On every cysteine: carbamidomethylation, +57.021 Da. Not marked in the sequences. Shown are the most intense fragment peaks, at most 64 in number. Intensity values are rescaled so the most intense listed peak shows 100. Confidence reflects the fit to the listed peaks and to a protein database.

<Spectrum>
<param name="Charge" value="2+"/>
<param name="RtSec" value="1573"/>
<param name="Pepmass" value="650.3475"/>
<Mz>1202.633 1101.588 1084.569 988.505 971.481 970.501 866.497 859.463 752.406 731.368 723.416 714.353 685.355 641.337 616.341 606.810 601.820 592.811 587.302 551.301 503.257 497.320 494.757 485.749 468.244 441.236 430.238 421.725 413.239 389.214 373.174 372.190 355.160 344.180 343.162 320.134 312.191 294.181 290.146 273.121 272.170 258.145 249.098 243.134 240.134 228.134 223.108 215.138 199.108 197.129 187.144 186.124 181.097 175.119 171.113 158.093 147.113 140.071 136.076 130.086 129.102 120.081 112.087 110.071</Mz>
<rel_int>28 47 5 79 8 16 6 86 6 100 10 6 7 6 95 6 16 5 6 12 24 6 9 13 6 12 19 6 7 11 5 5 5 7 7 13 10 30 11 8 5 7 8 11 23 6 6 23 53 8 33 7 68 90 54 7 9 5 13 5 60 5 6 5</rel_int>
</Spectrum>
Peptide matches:
- PTLEKDLNVDR - firm
Chemical formula: C55H94N16O20; Theoretical neutral mass: 1298.6830 Da; Error: -2.0 ppm; Share of listed intensity explained: 84%; Observed mass: 1298.680 Da; Order not shown by the fragments: none
Identified fragments: 175.119: y1 | 290.146: y2 | 389.214: y3 | 503.257: y4 | 616.341: y5 | 731.368: y6 | 859.463: y7 | 430.238: y7++ | 988.505: y8 | 494.757: y8++ | 1101.588: y9 | 551.301: y9++ | 1202.633: y10 | 601.820: y10++ | 199.108: b2 | 312.191: b3 | 441.236: b4 | 158.093: y1-NH3 | 273.121: y2-NH3 | 372.190: y3-NH3 | 421.725: y7-NH3++ | 970.501: y8-H2O | 971.481: y8-NH3 | 485.749: y8-H2O++ | 1084.569: y9-NH3 | 592.811: y10-H2O++ | 181.097: b2-H2O | 294.181: b3-H2O | 171.113: a2 | 413.239: a4 | 187.144: internal TL-CO | 197.129: internal TL-H2O | 215.138: internal TL | 228.134: internal LN | 240.134: internal EK-H2O | 243.134: internal LE | 258.145: internal EK | 343.162: internal DLN | 344.180: internal TLE | 355.160: internal EKD-H2O | 373.174: internal EKD | 112.087: imm R-NH3

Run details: Fragmentation used: HCD. These are synthetic peptides, not a digest.